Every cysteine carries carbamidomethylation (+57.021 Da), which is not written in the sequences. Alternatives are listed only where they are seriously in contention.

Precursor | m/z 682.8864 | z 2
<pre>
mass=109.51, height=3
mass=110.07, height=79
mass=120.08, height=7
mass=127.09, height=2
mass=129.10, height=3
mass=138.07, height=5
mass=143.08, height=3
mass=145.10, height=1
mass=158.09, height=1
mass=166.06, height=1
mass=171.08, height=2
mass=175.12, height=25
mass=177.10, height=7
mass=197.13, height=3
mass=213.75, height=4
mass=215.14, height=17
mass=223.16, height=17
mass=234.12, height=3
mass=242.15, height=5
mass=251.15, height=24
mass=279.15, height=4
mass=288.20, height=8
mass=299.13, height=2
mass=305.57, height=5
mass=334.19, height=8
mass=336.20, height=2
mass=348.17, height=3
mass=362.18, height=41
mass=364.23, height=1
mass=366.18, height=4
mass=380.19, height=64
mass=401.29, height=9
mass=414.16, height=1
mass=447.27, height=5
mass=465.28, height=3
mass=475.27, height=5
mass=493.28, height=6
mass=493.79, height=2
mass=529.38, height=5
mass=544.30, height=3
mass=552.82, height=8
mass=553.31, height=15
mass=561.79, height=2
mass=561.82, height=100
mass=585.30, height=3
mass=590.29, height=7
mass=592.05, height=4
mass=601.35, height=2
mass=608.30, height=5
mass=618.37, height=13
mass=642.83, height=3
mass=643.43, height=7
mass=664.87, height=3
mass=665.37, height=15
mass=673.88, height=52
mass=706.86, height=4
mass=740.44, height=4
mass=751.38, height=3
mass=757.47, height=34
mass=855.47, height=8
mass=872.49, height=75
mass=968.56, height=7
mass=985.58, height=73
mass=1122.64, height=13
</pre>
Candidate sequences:
  ELHLDNNKLLR	99%
Modified residues: none | Error: +0.8 ppm | Explained intensity: 85% | Source protein: Decorin (Dcn, P28654) | Measured neutral mass: 1363.758 Da
Peak labels:
mz,ion
561.82,y(9)²⁺
110.07,imm(H)
872.49,y(7)
985.58,y(8)
380.19,b(3)
673.88,parent-H2O²⁺
362.18,b(3)-H2O
757.47,y(6)
175.12,y(1)
251.15,int(LH)
223.16,int(LH-CO)
215.14,a(2)
553.31,y(9)-NH3²⁺
618.37,y(10)²⁺
1122.64,y(9)
401.29,y(3)
288.20,y(2)
552.82,y(9)-H2O²⁺
855.47,y(7)-NH3
590.29,b(5)-H2O
968.56,y(8)-NH3
643.43,y(5)
493.28,b(4)
529.38,y(4)
475.27,b(4)-H2O
608.30,b(5)
740.44,y(6)-NH3
366.18,int(HLD)
465.28,a(4)
158.09,y(1)-NH3
364.23,int(LHL)

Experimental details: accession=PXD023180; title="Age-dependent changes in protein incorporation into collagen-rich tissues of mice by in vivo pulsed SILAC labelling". The sample was taken from Mus musculus. The sample: treatment: pulsed SILAC heavy lysine diet. Protease: trypsin. Peptide fragmentation: HCD.